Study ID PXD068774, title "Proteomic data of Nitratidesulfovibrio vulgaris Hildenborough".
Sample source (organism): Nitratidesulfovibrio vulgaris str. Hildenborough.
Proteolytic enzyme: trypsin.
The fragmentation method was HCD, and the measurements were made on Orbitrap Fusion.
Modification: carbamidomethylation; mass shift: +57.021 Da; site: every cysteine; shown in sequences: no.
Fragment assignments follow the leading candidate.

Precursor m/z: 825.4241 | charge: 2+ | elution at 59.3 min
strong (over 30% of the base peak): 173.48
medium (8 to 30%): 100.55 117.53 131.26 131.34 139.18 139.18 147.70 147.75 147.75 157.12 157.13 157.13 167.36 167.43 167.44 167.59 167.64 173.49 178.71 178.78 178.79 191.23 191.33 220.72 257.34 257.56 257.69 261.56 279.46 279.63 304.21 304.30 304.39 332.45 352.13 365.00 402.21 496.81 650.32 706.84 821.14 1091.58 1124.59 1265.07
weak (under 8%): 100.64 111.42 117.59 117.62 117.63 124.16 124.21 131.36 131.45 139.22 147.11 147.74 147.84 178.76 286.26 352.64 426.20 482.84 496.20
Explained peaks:
y(1): 147.11
y(5): 650.32
y(10): 1091.58
a(2): 157.13
Candidate sequences:
* IAGTSEGITAVQM[+15.9949]DIK	0.60
Neutral mass: 1648.834 Da